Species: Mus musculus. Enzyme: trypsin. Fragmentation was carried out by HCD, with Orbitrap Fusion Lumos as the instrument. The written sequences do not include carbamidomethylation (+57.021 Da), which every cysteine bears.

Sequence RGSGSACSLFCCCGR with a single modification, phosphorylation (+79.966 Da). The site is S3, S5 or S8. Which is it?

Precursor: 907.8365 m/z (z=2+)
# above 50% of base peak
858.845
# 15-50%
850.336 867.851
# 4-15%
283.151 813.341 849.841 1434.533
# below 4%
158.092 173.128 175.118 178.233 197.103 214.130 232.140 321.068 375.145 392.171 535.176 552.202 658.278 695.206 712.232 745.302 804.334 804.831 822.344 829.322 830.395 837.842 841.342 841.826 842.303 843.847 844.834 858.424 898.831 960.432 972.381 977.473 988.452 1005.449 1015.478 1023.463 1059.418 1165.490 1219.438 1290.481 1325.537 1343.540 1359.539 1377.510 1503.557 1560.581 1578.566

The modified residue is S3: RGS(ph)GSACSLFCCCGR. The modification must be on S3, not on S5, to fit y11 at 1377.510 and y12 at 1434.533. Putting the modification on S3 matches y8 at 1059.418, y10 at 1290.481 and y12 at 1434.533; putting it on S8 does not.

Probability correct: 0.99
Peak assignments:
- y1, 175.118
- y2, 232.140
- y3, 392.171
- y4, 552.202
- y5, 712.232
- y7, 972.381
- y8, 1059.418
- y9, 1219.438
- y10, 1290.481
- y11, 1377.510
- y12, 1434.533
- b2, 214.130
- y1-17, 158.092
- y3-17, 375.145
- y4-17, 535.176
- y5-17, 695.206
- y13-98, 1503.557
- y14-98, 1560.581
- b2-17, 197.103
- b3-98, 283.151
- b7-98, 658.278
- b8-98, 745.302
- b10-98, 1005.449
- b11-98, 1165.490
- prec-98(2+), 858.845
- prec-18(2+), 898.831
- int CC, 321.068